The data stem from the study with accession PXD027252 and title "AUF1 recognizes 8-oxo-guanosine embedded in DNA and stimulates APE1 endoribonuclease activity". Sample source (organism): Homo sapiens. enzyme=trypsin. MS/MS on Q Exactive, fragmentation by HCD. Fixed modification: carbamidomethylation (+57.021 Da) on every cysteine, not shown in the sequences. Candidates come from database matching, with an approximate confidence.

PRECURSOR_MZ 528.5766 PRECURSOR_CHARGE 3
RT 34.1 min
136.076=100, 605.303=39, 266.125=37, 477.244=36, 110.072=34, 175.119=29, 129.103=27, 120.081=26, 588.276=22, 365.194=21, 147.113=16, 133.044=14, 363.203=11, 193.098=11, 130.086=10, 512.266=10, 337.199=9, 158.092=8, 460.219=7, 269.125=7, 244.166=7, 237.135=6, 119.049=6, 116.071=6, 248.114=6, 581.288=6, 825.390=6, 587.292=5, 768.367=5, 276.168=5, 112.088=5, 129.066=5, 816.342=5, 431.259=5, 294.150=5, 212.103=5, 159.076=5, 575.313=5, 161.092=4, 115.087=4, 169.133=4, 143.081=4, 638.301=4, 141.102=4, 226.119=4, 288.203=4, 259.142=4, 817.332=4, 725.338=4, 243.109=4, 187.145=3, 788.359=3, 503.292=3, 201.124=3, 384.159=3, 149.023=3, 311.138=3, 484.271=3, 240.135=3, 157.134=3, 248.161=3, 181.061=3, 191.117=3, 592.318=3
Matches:
- GAHVFSCGYQNSTR (99%)
Molecular formula: C66H98N22O22S
Calculated monoisotopic mass: 1582.6947 Da
Mass error: +8.4 ppm
Share of listed intensity explained: 72%
Bond coverage: 11 of 13
Species: Homo sapiens
Residues the ladder does not order: G1-A2, S6-C7
Peak labels:
  110.07 imm. H
  112.09 imm. R-NH3
  120.08 imm. F
  129.07 b2
  133.04 imm. C(cam)
  136.08 imm. Y
  158.09 y1-NH3
  175.12 y1
  237.14 HV internal
  243.11 QN internal
  248.11 b3-H2O
  259.14 y2-NH3
  266.13 b3
  276.17 y2
  294.15 y5-H2O 2+
  337.20 a4
  363.20 y3
  365.19 b4
  460.22 y4-NH3
  477.24 y4
  484.27 a5
  512.27 b5
  581.29 b6-H2O
  587.29 y5-H2O
  588.28 y5-NH3
  605.30 y5
  768.37 y6
  788.36 a8
  816.34 b8
  825.39 y7